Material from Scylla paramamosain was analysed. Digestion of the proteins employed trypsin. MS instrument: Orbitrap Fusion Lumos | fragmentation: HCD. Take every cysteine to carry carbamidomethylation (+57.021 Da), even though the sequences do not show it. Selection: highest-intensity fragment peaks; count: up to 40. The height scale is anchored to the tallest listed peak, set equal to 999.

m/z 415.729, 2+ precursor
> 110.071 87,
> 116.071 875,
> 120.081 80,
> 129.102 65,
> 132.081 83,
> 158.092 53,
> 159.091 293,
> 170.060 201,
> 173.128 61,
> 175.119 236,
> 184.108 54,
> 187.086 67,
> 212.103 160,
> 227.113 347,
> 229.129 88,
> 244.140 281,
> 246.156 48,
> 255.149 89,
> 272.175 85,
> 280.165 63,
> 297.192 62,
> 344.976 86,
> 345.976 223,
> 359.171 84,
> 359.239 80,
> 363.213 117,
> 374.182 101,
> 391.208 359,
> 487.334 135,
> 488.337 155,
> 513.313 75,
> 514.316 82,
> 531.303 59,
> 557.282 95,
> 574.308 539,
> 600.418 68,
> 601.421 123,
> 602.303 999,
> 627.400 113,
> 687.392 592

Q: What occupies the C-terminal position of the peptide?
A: Proline [P].

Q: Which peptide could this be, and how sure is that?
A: {"SRFPNIP": "85%", "something unlisted": "15%"}

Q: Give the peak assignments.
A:
* 116.071 = y(1) +P
* 244.140 = b(2) +SR
* 391.208 = b(3) +F
* 602.303 = b(5) +PN
* 227.113 = b(2)-NH3
* 374.182 = b(3)-NH3
* 363.213 = a(3)
* 574.308 = a(5)
* 184.108 = int PN-CO
* 212.103 = int PN
* 359.171 = int FPN
* 120.081 = Imm-F

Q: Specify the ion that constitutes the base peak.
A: The peak at m/z 602.303 is b(5): the first 5 residues (SRFPN), charge 1+.